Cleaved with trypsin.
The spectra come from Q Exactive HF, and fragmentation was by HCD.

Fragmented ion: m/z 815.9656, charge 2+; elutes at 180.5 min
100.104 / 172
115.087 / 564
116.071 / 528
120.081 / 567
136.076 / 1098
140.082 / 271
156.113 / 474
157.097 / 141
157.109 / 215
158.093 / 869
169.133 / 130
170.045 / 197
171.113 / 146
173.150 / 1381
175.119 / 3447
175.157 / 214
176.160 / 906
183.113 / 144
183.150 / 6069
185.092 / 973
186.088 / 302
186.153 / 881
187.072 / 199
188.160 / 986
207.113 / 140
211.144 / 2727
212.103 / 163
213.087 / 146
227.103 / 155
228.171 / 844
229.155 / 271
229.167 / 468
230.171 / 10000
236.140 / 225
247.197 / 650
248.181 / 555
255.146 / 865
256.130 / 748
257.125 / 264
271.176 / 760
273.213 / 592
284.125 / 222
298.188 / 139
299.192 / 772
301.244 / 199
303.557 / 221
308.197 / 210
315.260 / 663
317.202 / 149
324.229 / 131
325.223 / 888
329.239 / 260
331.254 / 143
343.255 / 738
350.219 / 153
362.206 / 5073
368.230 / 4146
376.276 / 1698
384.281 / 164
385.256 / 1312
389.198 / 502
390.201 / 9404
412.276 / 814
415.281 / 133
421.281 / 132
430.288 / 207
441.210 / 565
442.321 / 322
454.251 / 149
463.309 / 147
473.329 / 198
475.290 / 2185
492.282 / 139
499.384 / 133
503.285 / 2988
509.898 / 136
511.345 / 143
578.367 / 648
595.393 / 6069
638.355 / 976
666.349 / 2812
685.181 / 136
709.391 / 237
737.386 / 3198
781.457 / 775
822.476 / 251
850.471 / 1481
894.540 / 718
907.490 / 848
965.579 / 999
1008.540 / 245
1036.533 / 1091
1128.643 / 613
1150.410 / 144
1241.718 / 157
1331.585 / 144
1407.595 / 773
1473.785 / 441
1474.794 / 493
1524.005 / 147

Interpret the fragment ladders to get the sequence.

With a charge of 2+, the precursor at m/z 815.9656 amounts to 1629.917 Da as a neutral molecule.

In the y series, reading runs from the C-terminus and begins at water plus a proton (19.018):
y1 175.119: +156.101 = R
y3 385.256: +210.137 = a gap that fits L/I + P (order open)
y5 595.393: +210.137 = a gap that fits L/I + P (order open)
y(n) 781.457: +186.064 = a gap that fits W, or A + D, or E + G (order open)
y(n) 894.540: +113.083 = L/I
y(n) 965.579: +71.039 = A
y(n) 1128.643: +163.064 = Y
y(n) 1241.718: +113.075 = L/I
Remaining mass between the last y ion and MH+: 389.21 = C(+57.02) with the terminal +229.16

Here is the b series, read from the N-terminus and starting from a proton (1.007):
b1 390.201: +389.194 = C(+57.02) with the terminal +229.16
b2 503.285: +113.084 = L/I
b3 666.349: +163.064 = Y
b4 737.386: +71.037 = A
b5 850.471: +113.085 = L/I
b6 907.490: +57.019 = G
b7 1036.533: +129.043 = E

These singly charged ions give only part of the sequence: [TMT6plex]-C[Carbamidomethyl]LYALGE[210.137][210.137]R. L is written for L/I.

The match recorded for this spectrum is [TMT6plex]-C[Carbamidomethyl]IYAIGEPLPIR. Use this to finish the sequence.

The gap of 210.137 is PL, calculated 210.137.
The gap of 210.137 is PI, calculated 210.137.
Whole peptide: calculated 1629.912 Da, measured 1629.917.

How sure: confident
Annotation:
mz,ion
175.12,y1
385.26,y3
595.39,y5
781.46,y7
894.54,y8
965.58,y9
1128.64,y10
1241.72,y11
390.20,b1
503.29,b2
666.35,b3
737.39,b4
850.47,b5
907.49,b6
1036.53,b7
157.11,y1-H2O
158.09,y1-NH3
271.18,y2-NH3
368.23,y3-NH3
578.37,y5-NH3
362.21,a1
475.29,a2
638.36,a3
709.39,a4
822.48,a5
1008.54,a7
171.11,int(IG)
183.15,int(PL-CO)
187.07,int(GE)
211.14,int(PL)
227.10,int(EP)
284.13,int(GEP)
308.20,int(PLP)
324.23,int(LPI)
421.28,int(PLPI)
136.08,imm. Y
230.17,intact tag